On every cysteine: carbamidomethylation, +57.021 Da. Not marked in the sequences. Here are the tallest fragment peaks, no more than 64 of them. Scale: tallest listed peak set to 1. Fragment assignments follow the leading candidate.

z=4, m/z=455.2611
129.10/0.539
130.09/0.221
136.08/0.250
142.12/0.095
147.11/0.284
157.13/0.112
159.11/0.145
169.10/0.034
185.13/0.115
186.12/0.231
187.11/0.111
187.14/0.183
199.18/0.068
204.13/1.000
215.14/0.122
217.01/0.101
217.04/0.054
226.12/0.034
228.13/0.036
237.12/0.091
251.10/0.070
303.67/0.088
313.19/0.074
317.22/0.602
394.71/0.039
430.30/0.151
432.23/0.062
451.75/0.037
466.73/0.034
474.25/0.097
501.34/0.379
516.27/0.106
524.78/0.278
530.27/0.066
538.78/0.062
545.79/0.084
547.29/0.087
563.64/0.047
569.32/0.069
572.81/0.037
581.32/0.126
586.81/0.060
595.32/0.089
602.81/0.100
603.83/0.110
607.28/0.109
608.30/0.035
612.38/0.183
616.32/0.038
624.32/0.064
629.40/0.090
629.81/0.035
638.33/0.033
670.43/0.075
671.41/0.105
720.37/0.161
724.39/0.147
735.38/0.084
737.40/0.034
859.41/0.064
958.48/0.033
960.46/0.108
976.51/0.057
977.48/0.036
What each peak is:
- 147.11: y1
- 204.13: y2
- 317.22: y3
- 159.11: y3^2
- 430.30: y4
- 501.34: y5
- 629.40: y6
- 215.14: b2
- 720.37: b6
- 976.51: b9
- 545.79: b10^2
- 595.32: b11^2
- 129.10: y1-H2O
- 130.09: y1-NH3
- 186.12: y2-H2O
- 187.11: y2-NH3
- 612.38: y6-NH3
- 586.81: b11-NH3^2
- 187.14: a2
- 157.13: int. AI-CO
- 185.13: int. AI
- 228.13: int. VQ
- 313.19: int. QAI
- 136.08: imm. Y
Interpretation: ITYRADKAGNVQAIIGK, secure
Mods: none
Formula: C80H136N24O24
Bond coverage: 10 of 16
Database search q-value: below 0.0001
From protein: Large ribosomal subunit protein uL1 (rplA, A0AAX1K528)
Residues the ladder does not order: I1-T2, Y3-D6, K7-G9

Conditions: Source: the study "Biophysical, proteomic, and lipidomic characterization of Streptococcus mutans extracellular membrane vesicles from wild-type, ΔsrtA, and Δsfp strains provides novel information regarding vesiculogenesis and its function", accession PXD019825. organism=Streptococcus mutans serotype C. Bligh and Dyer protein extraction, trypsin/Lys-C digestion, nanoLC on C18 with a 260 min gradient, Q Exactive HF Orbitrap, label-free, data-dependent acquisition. Experimental condition: material: cytoplasmic membrane; medium: Terleckyj defined medium; genotype: wild type. The digest was prepared with trypsin. Mass spectrometer: Q Exactive HF.